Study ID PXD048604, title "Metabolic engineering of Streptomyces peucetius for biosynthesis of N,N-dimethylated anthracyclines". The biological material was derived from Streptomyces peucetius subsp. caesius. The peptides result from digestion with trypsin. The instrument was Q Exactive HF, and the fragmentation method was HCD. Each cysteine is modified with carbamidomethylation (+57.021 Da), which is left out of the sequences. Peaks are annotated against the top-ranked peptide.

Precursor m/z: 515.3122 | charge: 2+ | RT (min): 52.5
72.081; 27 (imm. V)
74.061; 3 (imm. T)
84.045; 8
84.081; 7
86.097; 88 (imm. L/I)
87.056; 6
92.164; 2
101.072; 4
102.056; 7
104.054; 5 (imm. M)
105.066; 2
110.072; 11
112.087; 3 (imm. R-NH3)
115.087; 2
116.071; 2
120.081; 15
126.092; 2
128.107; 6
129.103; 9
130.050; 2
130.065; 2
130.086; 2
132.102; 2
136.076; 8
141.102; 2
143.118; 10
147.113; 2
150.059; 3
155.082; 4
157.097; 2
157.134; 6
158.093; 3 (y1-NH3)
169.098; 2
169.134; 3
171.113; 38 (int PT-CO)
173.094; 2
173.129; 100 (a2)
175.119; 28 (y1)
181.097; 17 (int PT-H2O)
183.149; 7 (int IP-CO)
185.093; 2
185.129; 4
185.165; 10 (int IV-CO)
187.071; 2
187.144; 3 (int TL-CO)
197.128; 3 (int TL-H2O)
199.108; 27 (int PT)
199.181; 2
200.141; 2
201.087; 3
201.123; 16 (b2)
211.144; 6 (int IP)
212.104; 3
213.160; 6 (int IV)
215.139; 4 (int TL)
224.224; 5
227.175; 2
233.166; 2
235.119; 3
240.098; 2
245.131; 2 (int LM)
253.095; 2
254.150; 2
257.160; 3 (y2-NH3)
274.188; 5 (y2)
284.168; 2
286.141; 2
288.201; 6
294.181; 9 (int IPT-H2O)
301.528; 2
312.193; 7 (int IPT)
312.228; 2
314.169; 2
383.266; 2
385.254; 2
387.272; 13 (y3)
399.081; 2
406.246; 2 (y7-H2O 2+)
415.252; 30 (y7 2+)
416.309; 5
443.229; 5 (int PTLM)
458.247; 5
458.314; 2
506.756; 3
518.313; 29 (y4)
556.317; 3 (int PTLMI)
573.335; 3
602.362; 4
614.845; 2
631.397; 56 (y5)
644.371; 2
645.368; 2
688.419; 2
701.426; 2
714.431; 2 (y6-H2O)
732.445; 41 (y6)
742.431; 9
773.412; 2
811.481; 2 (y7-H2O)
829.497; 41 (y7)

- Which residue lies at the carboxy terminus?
  The residue is arginine (R).

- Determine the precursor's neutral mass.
  That works out to 1028.610 Da: (m/z − 1.00728) × 2.

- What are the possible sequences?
  SIPTLMIVR
How sure: 99%

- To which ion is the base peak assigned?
  m/z 173.129 represents a2, namely the first 2 residues (SI), charge 1+, minus CO.

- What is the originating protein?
  Thioredoxin (trxA, A0ABY6IG24), residues 71 to 79.

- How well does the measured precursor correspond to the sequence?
  The calculated m/z equals 515.3099; accordingly, the error equals +4.5 ppm.

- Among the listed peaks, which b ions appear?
  b2.